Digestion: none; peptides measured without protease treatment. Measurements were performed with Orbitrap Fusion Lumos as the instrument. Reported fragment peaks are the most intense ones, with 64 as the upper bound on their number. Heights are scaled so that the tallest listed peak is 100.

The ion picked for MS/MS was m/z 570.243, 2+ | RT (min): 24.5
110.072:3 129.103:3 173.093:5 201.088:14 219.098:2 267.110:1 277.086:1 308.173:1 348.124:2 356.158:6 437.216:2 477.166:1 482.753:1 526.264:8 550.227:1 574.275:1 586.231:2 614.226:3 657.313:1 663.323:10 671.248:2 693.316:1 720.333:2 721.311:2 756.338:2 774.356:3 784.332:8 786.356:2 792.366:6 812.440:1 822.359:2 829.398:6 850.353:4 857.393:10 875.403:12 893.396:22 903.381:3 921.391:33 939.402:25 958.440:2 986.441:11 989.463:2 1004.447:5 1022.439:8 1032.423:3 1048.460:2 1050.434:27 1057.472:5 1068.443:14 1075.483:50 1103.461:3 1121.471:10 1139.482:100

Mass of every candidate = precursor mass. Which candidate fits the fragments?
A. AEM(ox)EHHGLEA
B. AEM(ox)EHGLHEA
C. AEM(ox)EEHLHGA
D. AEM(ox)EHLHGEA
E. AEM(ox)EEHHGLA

B, i.e. AEM(ox)EHGLHEA.

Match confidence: very high
Labelled peaks:
* 1139.48 = parent
* 921.39 = b8
* 1050.43 = b9
* 939.40 = y8
* 893.40 = a8
* 1068.44 = y9
* 201.09 = b2
* 875.40 = y8-64
* 986.44 = b9-64
* 857.39 = b8-64
* 663.32 = y6
* 1022.44 = a9
* 784.33 = b7
* 526.26 = y5
* 792.37 = y7
* 356.16 = y3
* 1004.45 = y9-64
* 173.09 = a2
* 110.07 = imm H
* 614.23 = b5
* 1032.42 = b9-18
* 774.36 = y7-18
* 903.38 = b8-18
* 586.23 = a5
* 348.12 = b3
* 720.33 = b7-64
* 671.25 = b6
* 756.34 = a7
* 219.10 = y2
* 437.22 = internal EHGL
* 550.23 = b5-64
* 477.17 = b4
* 308.17 = internal HGL